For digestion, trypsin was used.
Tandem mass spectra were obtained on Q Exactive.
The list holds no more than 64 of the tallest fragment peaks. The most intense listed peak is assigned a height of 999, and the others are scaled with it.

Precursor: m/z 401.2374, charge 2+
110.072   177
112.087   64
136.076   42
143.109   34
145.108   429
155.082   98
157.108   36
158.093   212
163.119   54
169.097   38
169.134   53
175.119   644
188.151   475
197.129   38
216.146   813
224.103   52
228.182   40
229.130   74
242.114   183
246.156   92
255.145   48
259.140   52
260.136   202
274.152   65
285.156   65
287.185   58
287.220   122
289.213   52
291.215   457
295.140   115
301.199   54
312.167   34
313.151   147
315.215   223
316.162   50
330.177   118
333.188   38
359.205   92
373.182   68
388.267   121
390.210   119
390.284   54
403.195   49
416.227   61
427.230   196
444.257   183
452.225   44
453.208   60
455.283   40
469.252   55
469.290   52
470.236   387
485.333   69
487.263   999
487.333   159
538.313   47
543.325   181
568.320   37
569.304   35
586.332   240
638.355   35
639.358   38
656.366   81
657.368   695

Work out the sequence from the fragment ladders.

The 2+ precursor ion, m/z 401.2374, has neutral mass 800.460 Da.

y-ion series, C-terminus onward, starting at 19.018 (water plus a proton):
y1 175.119: +156.101 = R
y2 246.156: +71.037 = A
y3 333.188: +87.032 = S
y4 390.210: +57.022 = G
y5 487.263: +97.053 = P
y6 586.332: +99.069 = V
Gap from the last y ion to MH+: 215.14 = A with the terminal +144.10

Start at 1.007 (a proton) and follow the b series from the N-terminus:
b1 216.146: +215.139 = A with the terminal +144.10
b2 315.215: +99.069 = V
b4 469.290: +154.075 = possibly G + P
Final b -> MH+ less water: 314.17 = a gap, not read here

Match = [iTRAQ4plex]-AVPGSAR, mass (calc.) = 800.463 Da.

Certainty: 99%
Matched peaks: 487.263 is y(5), 216.146 is b(1), 175.119 is y(1), 188.151 is a(1), 145.108 is intact tag, 470.236 is y(5)-NH3, 586.332 is y(6), 315.215 is b(2), 158.093 is y(1)-NH3, 242.114 is int(PGS), 313.151 is int(PGSA), 287.220 is a(2), 390.210 is y(4), 155.082 is int(PG), 246.156 is y(2), 229.130 is y(2)-NH3, 373.182 is y(4)-NH3, 285.156 is y(6)-NH3++, 112.087 is immonium R-NH3, 469.252 is y(5)-H2O, 169.134 is int(VP-CO), 224.103 is int(PGS-H2O), 469.290 is b(4), 316.162 is y(3)-NH3, 538.313 is b(5)-H2O, 197.129 is int(VP), 333.188 is y(3), 568.320 is y(6)-H2O, 157.108 is y(1)-H2O, 569.304 is y(6)-NH3